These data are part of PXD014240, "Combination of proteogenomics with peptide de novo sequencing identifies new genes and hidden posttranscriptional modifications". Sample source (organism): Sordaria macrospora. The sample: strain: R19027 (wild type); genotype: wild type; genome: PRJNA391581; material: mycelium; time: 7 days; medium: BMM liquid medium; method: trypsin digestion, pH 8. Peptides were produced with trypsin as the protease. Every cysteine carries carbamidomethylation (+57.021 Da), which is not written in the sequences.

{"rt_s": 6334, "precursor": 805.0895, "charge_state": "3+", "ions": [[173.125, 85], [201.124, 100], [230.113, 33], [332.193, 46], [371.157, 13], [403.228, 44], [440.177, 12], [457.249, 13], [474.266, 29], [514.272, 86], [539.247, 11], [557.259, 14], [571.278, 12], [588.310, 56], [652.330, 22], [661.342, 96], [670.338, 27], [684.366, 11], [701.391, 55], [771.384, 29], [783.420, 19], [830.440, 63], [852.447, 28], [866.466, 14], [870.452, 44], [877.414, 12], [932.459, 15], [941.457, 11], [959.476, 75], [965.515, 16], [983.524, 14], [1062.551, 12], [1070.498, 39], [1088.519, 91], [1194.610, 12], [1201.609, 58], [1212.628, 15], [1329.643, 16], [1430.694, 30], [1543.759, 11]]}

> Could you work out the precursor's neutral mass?
2412.247 Da [(m/z − 1.00728) × 3].

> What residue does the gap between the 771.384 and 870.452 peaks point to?
For a gap of 99.068, the match is valine (V), with residue mass 99.068.

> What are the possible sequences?
TVLSGPTDVITQLEEELNAAGQK [99%]

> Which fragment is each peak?
332.193 = y3 +GQK, 403.228 = y4 +A, 474.266 = y5 +A, 588.310 = y6 +N, 701.391 = y7 +L, 830.440 = y8 +E, 959.476 = y9 +E, 1088.519 = y10 +E, 1201.609 = y11 +L, 1329.643 = y12 +Q, 1430.694 = y13 +T, 201.124 = b2 +TV, 771.384 = b8, 870.452 = b9 +V, 983.524 = b10 +I, 1212.628 = b12 +TQ, 457.249 = y5-17, 571.278 = y6-17, 684.366 = y7-17, 941.457 = y9-18, 1070.498 = y10-18, 852.447 = b9-18, 965.515 = b10-18, 230.113 = internal-TQ, 371.157 = internal-GPTD

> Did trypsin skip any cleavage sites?
The peptide contains none.